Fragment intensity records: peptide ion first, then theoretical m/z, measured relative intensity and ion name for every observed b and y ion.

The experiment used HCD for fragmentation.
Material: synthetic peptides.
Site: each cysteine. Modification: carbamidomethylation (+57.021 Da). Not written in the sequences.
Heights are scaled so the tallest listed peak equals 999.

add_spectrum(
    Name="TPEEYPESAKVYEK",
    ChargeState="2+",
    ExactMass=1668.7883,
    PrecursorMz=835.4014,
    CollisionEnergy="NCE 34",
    mz=[147.113,199.108,276.155,328.150,439.219,457.193,525.777,538.287,620.256,666.382,737.419,784.878,824.451,953.494,1004.421,1050.547,1213.610,1342.652,1471.695],
    ab=[176,815,120,500,320,715,132,252,155,164,101,44,204,95,41,999,274,109,95],
    ion=["y1","b2","y2","b3","y3","b4","y9²⁺","y4","b5","y5","y6","y13²⁺","y7","y8","b9","y9","y10","y11","y12"]
)

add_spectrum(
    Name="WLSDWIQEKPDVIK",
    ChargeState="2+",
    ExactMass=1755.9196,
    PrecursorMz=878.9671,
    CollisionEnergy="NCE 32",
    mz=[147.113,260.197,300.171,359.265,387.203,478.774,502.230,535.316,571.345,628.356,685.869,688.309,699.440,729.385,785.927,801.393,828.483,929.452,956.541,1058.494,1069.625,1186.589,1255.704,1370.731,1457.763,1497.737],
    ab=[397,400,602,219,177,45,448,92,999,179,154,200,412,523,181,109,337,72,629,98,593,47,310,167,745,61],
    ion=["y1","y2","b2","y3","b3","y8²⁺","b4","y9²⁺","y5","y10²⁺","y11²⁺","b5","y6","y12²⁺","y13²⁺","b6","y7","b7","y8","b8","y9","b9","y10","y11","y12","b12"]
)

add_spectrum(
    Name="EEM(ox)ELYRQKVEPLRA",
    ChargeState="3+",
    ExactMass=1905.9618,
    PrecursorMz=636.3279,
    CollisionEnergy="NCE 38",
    mz=[228.650,246.156,259.092,406.128,406.753,456.293,548.833,585.336,630.365,684.404,686.907,751.428,812.499,824.946,940.557],
    ab=[46,40,131,68,32,999,321,667,824,579,585,678,108,113,113],
    ion=["y4²⁺","y2","b2","b3","y7²⁺","y4","y9²⁺","y5","y10²⁺","y6","y11²⁺","y12²⁺","y7","y13²⁺","y8"]
)

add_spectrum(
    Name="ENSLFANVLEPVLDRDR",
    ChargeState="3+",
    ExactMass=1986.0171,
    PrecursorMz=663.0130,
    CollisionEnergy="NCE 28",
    mz=[175.119,223.627,244.093,290.146,331.125,435.743,444.209,446.247,500.265,556.807,561.274,591.277,606.341,663.362,674.358,698.881,772.415,773.426,828.957,870.479,872.473,929.495,999.522,1112.606],
    ab=[51,6,65,3,65,84,10,33,40,124,4,4,80,368,10,778,999,290,168,28,270,14,7,6],
    ion=["y1","y3²⁺","b2","y2","b3","y7²⁺","b4","y3","y8²⁺","y9²⁺","y4","b5","y10²⁺","y11²⁺","y5","y12²⁺","y13²⁺","y6","y14²⁺","y7","y15²⁺","y16²⁺","y8","y9"]
)

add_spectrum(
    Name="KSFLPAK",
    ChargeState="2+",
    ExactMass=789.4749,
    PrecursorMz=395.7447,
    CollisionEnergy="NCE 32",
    mz=[147.113,216.134,218.150,287.173,315.203,363.203,428.287,476.287,573.340,575.355,644.377,662.387],
    ab=[256,25,116,3,999,15,117,127,6,78,39,322],
    ion=["y1","b2","y2","b5²⁺","y3","b3","y4","b4","b5","y5","b6","y6"]
)

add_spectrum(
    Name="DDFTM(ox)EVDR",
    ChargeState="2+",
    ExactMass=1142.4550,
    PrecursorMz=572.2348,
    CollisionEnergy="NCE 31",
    mz=[175.119,231.061,290.146,333.150,378.130,383.674,389.214,457.208,479.177,518.257,665.292,766.340,913.408],
    ab=[340,369,244,34,132,192,254,245,103,617,908,999,260],
    ion=["y1","b2","y2","y5²⁺","b3","y6²⁺","y3","y7²⁺","b4","y4","y5","y6","y7"]
)